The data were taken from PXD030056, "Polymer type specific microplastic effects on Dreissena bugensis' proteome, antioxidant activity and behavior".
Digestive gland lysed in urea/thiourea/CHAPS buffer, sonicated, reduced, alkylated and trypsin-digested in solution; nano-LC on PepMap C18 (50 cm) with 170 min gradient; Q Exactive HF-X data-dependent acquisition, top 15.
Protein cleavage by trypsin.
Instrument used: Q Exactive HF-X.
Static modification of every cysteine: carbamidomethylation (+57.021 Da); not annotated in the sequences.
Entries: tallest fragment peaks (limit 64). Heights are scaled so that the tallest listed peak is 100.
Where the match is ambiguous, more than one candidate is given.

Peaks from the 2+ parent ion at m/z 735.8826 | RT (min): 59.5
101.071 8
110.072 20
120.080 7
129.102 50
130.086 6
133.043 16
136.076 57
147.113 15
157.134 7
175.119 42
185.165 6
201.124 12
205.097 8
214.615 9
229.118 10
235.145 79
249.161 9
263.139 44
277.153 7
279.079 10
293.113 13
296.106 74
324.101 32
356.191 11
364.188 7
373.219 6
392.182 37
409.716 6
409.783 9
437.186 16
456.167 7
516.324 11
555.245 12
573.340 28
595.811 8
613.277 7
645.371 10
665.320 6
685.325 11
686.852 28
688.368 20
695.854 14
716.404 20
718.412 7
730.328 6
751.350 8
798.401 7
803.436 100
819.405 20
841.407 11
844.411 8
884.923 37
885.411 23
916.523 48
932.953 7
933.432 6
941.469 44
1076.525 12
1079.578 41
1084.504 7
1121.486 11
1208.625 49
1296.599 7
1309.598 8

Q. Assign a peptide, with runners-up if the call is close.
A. YVEYISAENVKR
P(correct): 0.99
Close rivals: nothing close

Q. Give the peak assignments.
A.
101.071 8 ?
110.072 20 ?
120.080 7 ?
129.102 50 ?
130.086 6 ?
133.043 16 ?
136.076 57 immonium Y
147.113 15 ?
157.134 7 ?
175.119 42 y1
185.165 6 ?
201.124 12 int IS
205.097 8 ?
214.615 9 ?
229.118 10 int VE
235.145 79 a2
249.161 9 int YI-CO
263.139 44 b2
277.153 7 int YI
279.079 10 ?
293.113 13 int EY
296.106 74 ?
324.101 32 ?
356.191 11 ?
364.188 7 a3
373.219 6 ?
392.182 37 b3
409.716 6 ?
409.783 9 ?
437.186 16 ?
456.167 7 ?
516.324 11 y4
555.245 12 b4
573.340 28 ?
595.811 8 y10-H2O 2+
613.277 7 ?
645.371 10 y5
665.320 6 ?
685.325 11 ?
686.852 28 ?
688.368 20 ?
695.854 14 ?
716.404 20 y6
718.412 7 ?
730.328 6 ?
751.350 8 ?
798.401 7 ?
803.436 100 y7
819.405 20 ?
841.407 11 ?
844.411 8 ?
884.923 37 ?
885.411 23 ?
916.523 48 y8
932.953 7 ?
933.432 6 ?
941.469 44 ?
1076.525 12 ?
1079.578 41 y9
1084.504 7 ?
1121.486 11 ?
1208.625 49 y10
1296.599 7 ?
1309.598 8 ?

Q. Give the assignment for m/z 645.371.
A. m/z 645.371 is labelled y5, which refers to the last 5 residues (ENVKR), charge 1+.